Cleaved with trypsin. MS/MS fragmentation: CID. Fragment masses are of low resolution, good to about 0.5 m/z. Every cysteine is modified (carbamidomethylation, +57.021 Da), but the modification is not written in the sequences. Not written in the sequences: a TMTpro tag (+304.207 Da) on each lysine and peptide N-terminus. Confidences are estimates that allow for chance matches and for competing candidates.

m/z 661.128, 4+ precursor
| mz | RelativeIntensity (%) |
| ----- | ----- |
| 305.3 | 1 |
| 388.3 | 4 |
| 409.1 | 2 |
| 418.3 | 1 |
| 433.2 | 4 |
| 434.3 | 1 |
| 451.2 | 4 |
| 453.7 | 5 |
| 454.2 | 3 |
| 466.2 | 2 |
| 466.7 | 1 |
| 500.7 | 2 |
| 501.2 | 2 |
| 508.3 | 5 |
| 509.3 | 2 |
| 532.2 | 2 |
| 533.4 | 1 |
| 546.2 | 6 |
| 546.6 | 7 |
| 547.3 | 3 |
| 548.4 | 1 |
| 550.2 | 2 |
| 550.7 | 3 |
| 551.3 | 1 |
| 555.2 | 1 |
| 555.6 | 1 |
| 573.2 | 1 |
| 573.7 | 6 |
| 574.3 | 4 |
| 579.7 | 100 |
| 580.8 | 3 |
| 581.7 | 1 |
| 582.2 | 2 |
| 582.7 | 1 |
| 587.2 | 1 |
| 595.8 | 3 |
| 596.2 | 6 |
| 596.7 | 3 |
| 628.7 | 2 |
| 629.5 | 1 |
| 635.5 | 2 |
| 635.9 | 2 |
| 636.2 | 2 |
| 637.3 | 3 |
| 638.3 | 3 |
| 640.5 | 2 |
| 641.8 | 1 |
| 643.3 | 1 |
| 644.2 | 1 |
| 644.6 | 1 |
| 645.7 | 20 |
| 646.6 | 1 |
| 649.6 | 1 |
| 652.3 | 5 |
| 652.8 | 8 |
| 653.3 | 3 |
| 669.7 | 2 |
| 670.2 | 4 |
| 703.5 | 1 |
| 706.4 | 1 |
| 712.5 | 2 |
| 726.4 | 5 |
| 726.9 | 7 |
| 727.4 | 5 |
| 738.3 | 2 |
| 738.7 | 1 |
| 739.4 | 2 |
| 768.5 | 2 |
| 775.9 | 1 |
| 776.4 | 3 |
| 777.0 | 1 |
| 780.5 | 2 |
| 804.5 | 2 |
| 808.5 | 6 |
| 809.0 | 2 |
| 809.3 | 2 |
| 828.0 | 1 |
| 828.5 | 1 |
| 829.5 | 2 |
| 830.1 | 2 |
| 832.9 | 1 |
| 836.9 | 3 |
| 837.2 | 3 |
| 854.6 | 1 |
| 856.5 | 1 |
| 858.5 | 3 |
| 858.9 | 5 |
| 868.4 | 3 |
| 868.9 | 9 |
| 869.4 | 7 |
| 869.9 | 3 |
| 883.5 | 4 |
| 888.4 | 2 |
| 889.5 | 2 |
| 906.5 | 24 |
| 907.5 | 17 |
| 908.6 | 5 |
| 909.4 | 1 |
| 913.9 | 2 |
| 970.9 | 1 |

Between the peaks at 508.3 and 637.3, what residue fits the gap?
Observed difference: 129.0. Matching residue: glutamate (E). Residue mass: 129.0.

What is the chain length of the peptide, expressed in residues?
Residue count: 15.

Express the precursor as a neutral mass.
M = (m/z − 1.00728) × 4 = 2640.483 Da.

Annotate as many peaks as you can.
451.2 is y1 | 508.3 is y2 | 509.3 is y2 iso1 | 579.7 is b9³⁺ | 637.3 is y3 | 726.4 is y8²⁺ | 868.9 is b9²⁺ | 906.5 is y6 | 907.5 is y6 iso1

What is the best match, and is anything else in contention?
LHFDNCVLKPATEGK (very strong)

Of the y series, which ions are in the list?
y1, y2, y3, y6 and y8.